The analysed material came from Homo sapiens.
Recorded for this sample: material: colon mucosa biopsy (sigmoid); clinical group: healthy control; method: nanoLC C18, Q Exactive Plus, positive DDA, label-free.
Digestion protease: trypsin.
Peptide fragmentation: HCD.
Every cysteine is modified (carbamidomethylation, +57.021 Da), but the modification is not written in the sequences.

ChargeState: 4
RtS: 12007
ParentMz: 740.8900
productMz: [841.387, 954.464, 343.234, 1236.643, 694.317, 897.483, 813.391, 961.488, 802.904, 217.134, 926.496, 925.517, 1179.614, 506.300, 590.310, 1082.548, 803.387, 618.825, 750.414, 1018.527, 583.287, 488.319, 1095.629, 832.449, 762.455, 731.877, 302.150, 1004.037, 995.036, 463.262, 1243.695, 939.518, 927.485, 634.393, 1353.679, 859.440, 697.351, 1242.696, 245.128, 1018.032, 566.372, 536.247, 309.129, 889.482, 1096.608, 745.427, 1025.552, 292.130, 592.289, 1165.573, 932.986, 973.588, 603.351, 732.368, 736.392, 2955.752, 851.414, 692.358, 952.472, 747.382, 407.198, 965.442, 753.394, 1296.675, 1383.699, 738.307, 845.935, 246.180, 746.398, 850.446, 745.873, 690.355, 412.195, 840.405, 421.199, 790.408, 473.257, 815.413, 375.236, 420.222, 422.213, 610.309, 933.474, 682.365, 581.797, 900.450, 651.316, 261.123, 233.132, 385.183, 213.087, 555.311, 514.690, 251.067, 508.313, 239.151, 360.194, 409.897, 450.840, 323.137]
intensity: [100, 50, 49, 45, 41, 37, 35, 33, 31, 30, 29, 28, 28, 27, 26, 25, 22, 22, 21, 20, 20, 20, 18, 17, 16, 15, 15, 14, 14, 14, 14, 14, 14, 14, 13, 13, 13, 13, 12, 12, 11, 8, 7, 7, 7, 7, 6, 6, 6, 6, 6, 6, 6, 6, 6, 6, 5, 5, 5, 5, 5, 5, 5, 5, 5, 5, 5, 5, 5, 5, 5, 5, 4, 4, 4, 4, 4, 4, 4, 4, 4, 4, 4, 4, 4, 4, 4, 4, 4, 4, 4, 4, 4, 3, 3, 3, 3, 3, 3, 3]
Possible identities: {"YRTDTGFLQTLGHNLFGIYQKYPVK as its M+1 isotope": 0.90}
Chemical formula: C139H207N35O37; Bond coverage: 19 of 24; Protein match: Intelectin-1 (ITLN1, Q8WWA0); Taxon: Homo sapiens; Observed mass: 2959.531 Da (M+1 peak)
Labelled peaks: y2 = 246.18, YP internal = 261.12, YQ internal = 292.13, GHN internal = 309.13, y3 = 343.23, YPV internal = 360.19, b7-H2O++ = 412.20, YQK internal = 420.22, b7++ = 421.20, LGHN internal = 422.21, y7++ = 463.26, y4 = 506.30, b4 = 536.25, y14+++ = 555.31, b10-H2O++ = 583.29, b10++ = 592.29, y5 = 634.39, b6 = 694.32, parent-NH3++++ = 736.39, y6-NH3 = 745.43, b13++ = 745.87, y6 = 762.46, b14++ = 802.90, a7 = 813.39, y14++ = 832.45, b7 = 841.39, b15-H2O++ = 850.45, b15++ = 859.44, y7 = 925.52, b16++ = 932.99, y16++ = 939.52, b17-H2O++ = 952.47, b8 = 954.46, b17++ = 961.49, y17-NH3++ = 995.04, b18++ = 1018.03, b18++ M+1 = 1018.53, b9 = 1082.55, y9 = 1095.63, b10-H2O = 1165.57, y10 = 1242.70, y10 M+1 = 1243.70, b11 = 1296.68, b12 = 1353.68